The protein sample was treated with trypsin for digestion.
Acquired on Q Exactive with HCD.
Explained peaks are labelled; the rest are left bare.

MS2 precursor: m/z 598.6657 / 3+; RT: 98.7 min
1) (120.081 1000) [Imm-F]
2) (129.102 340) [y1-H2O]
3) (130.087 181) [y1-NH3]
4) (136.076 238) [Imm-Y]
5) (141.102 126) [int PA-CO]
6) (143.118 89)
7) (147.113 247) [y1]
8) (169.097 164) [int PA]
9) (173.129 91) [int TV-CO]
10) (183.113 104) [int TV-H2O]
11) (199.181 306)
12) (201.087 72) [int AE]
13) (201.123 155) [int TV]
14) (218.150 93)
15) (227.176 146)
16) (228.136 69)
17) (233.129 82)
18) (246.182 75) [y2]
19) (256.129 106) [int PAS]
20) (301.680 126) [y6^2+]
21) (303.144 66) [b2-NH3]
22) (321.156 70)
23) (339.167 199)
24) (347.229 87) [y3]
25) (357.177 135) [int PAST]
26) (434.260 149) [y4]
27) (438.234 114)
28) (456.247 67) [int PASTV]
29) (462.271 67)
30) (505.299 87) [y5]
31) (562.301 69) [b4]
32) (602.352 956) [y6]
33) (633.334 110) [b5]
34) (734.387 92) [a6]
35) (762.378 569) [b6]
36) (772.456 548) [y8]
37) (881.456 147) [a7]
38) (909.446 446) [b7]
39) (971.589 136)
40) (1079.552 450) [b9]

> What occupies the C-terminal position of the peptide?
That is lysine (K).

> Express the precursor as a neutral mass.
Mass (neutral) 1792.975 Da, computed as (m/z − 1.00728) × 3.

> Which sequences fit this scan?
YREIAEFLGLPASTVK
Posterior probability: 0.99

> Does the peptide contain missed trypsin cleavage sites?
Uncut after R2; total 1.